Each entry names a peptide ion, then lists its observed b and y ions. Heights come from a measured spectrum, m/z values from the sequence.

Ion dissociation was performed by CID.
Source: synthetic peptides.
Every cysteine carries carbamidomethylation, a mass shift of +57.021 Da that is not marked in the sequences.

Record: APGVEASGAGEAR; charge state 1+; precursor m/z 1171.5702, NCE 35
375.20 = 1 "y3+";
432.22 = 1 "y4+";
454.23 = 1 "b5+";
503.26 = 1 "y5+";
525.27 = 1 "b6+";
560.28 = 2 "y6+";
612.30 = 1 "b7+";
647.31 = 1 "y7+";
669.32 = 1 "b8+";
718.35 = 18 "y8+";
740.36 = 1 "b9+";
797.38 = 1 "b10+";
847.39 = 1 "y9+";
926.42 = 4 "b11+";
946.46 = 3 "y10+";
997.46 = 3 "b12+";
1003.48 = 100 "y11+";
1100.53 = 2 "y12+"

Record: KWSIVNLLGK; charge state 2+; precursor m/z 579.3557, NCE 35
204.13 = 8 "y2+";
272.68 = 1 "y5++";
315.18 = 7 "b2+";
317.22 = 5 "y3+";
322.21 = 1 "y6++";
364.71 = 1 "b6++";
402.21 = 2 "b3+";
421.25 = 1 "b7++";
430.30 = 3 "y4+";
477.79 = 1 "b8++";
506.30 = 2 "b9++";
515.30 = 8 "b4+";
515.31 = 8 "y9++";
544.35 = 10 "y5+";
614.37 = 3 "b5+";
643.41 = 17 "y6+";
728.41 = 2 "b6+";
756.50 = 11 "y7+";
841.49 = 5 "b7+";
843.53 = 83 "y8+";
954.58 = 15 "b8+";
1011.60 = 7 "b9+";
1029.61 = 100 "y9+"

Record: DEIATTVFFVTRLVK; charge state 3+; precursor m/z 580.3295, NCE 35
245.08 = 16 "b2+";
246.18 = 2 "y2+";
258.19 = 1 "y4++";
308.71 = 1 "y5++";
358.16 = 6 "b3+";
358.24 = 6 "y6++";
359.27 = 1 "y3+";
429.20 = 2 "b4+";
431.78 = 1 "y7++";
515.37 = 1 "y4+";
530.25 = 1 "b5+";
554.85 = 3 "y9++";
616.41 = 1 "y5+";
631.29 = 1 "b6+";
655.90 = 14 "y11++";
690.86 = 1 "b12++";
691.41 = 73 "y12++";
715.48 = 1 "y6+";
730.36 = 1 "b7+";
747.96 = 100 "y13++";
796.94 = 1 "b14++";
812.48 = 1 "y14++";
862.55 = 1 "y7+";
877.43 = 1 "b8+";
1009.62 = 1 "y8+";
1024.50 = 1 "b9+";
1123.57 = 1 "b10+"

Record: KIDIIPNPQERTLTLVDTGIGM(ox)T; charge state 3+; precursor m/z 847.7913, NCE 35
242.19 = 1 "b2+";
267.10 = 1 "y2+";
292.19 = 1 "b5++";
324.12 = 5 "y3+";
357.21 = 2 "b3+";
437.21 = 2 "y4+";
446.27 = 1 "b8++";
470.30 = 3 "b4+";
494.23 = 6 "y5+";
510.30 = 3 "b9++";
583.38 = 6 "b5+";
595.28 = 7 "y6+";
652.87 = 5 "b11++";
697.37 = 11 "y13++";
703.39 = 12 "b12++";
710.30 = 23 "y7+";
759.94 = 24 "b13++";
794.48 = 14 "b7+";
809.37 = 23 "y8+";
810.46 = 30 "b14++";
825.92 = 30 "y15++";
867.00 = 14 "b15++";
874.45 = 8 "y16++";
891.53 = 2 "b8+";
916.54 = 78 "b16++";
922.46 = 6 "y9+";
931.47 = 6 "y17++";
974.05 = 29 "b17++";
980.00 = 20 "y18++";
1019.59 = 3 "b9+";
1023.50 = 13 "y10+";
1024.57 = 35 "b18++";
1036.54 = 11 "y19++";
1053.08 = 20 "b19++";
1109.63 = 100 "b20++";
1136.59 = 5 "y11+";
1138.14 = 41 "b21++";
1150.59 = 5 "y21++";
1211.65 = 12 "b22++";
1237.63 = 2 "y12+";
1304.73 = 1 "b11+";
1393.74 = 1 "y13+";
1405.78 = 1 "b12+";
1518.86 = 1 "b13+";
1522.78 = 1 "y14+";
1861.93 = 1 "y17+"